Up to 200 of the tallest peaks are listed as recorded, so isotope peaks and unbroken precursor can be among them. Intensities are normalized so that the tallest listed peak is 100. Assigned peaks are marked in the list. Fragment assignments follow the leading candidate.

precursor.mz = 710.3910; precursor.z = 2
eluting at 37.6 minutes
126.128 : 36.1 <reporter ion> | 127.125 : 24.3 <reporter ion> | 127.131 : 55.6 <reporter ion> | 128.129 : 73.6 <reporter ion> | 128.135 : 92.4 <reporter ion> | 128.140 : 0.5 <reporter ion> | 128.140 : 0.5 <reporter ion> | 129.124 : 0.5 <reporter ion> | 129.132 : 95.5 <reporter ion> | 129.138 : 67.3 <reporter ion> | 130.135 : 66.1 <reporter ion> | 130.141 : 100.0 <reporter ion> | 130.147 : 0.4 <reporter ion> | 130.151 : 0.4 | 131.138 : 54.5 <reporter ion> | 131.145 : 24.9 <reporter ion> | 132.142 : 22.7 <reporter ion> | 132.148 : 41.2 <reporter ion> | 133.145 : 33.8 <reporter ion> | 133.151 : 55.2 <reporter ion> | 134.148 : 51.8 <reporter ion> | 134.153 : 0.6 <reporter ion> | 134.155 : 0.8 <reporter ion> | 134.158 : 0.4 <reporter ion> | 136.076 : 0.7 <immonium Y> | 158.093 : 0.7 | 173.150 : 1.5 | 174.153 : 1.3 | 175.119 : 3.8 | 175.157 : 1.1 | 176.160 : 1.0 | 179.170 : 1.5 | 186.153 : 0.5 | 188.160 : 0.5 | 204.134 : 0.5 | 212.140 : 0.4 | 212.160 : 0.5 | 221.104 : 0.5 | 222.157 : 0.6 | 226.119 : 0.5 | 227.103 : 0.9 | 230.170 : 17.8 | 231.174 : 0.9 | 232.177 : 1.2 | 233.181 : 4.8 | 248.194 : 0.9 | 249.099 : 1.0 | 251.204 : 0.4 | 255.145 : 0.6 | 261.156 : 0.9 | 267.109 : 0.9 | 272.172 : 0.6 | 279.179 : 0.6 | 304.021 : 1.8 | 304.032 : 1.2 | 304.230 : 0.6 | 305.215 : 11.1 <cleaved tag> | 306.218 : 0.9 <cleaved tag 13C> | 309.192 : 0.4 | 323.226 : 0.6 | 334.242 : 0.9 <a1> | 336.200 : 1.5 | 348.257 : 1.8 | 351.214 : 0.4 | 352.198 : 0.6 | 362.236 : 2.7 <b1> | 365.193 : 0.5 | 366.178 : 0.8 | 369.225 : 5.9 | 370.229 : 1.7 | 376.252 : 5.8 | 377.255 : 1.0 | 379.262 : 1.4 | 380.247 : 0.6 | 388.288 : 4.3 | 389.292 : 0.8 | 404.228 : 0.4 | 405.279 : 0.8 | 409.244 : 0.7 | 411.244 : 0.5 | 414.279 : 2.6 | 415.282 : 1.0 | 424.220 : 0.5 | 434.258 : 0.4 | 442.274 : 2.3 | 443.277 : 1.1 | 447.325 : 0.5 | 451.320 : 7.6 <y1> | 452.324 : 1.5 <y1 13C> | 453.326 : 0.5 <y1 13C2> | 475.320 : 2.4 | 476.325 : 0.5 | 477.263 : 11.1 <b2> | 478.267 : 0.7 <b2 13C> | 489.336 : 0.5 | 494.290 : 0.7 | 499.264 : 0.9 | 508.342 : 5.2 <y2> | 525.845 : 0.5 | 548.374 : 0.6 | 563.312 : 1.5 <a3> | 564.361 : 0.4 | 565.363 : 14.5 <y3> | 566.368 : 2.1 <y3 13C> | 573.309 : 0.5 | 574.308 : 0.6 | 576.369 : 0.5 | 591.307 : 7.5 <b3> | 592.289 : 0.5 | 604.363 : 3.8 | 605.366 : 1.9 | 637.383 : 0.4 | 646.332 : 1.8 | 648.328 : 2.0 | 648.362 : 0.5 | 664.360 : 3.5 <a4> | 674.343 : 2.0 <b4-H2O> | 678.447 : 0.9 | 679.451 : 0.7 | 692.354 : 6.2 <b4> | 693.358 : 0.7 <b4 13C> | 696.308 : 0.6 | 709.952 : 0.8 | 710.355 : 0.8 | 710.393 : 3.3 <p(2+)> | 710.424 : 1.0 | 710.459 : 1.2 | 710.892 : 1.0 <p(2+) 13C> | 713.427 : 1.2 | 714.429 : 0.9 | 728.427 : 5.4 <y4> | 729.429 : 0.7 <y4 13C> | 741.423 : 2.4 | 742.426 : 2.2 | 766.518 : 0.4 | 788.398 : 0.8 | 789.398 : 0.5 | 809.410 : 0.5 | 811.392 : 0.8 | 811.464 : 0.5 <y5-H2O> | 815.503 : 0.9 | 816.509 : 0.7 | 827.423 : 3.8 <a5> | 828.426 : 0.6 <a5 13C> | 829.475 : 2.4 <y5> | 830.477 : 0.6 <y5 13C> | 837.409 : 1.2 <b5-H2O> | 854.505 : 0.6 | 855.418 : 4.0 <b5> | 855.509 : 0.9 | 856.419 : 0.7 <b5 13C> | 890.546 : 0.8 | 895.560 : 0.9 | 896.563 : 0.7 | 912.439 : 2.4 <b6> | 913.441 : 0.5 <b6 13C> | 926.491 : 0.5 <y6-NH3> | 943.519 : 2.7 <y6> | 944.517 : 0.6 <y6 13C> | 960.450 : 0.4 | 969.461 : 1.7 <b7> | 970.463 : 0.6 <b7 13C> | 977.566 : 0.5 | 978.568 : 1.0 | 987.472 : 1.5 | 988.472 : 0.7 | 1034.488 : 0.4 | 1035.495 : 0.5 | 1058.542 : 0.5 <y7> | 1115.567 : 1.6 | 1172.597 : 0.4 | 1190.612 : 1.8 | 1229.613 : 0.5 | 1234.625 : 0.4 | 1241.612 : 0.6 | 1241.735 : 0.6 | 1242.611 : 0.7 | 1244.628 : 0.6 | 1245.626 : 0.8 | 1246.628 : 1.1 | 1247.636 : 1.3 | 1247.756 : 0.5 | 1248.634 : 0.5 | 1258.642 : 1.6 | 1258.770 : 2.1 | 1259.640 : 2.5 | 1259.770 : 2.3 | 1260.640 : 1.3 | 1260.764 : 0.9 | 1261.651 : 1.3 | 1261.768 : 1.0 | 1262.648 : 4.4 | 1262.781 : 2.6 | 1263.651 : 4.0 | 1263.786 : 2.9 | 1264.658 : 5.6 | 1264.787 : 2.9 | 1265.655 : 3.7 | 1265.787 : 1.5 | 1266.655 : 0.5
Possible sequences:
1. [+304.2071]-GDNTYGGK[+304.2071] 0.99
Elemental formula: C49[13C]14H100N12[15N]4O20; Monoisotopic mass: 1418.7651 Da; Mass error: +1.7 ppm; Cleavages seen: 7 of 7; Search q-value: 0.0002; Order taken from the database: none
Likely co-fragmented peptide: [+304.2071]-AVEHINK[+304.2071], 2+, precursor 709.94. Ions: 475.320 b2, 604.363 b3, 678.447 y3, 741.423 b4, 815.503 y4, 854.505 b5

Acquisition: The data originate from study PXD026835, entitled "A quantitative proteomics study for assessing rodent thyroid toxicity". Sample organism: Rattus norvegicus. Sample conditions: strain: Wistar (RjHan:WI), male; material: liver; fraction: 1. The protease used was trypsin. Fragmentation: HCD; instrument: Q Exactive HF.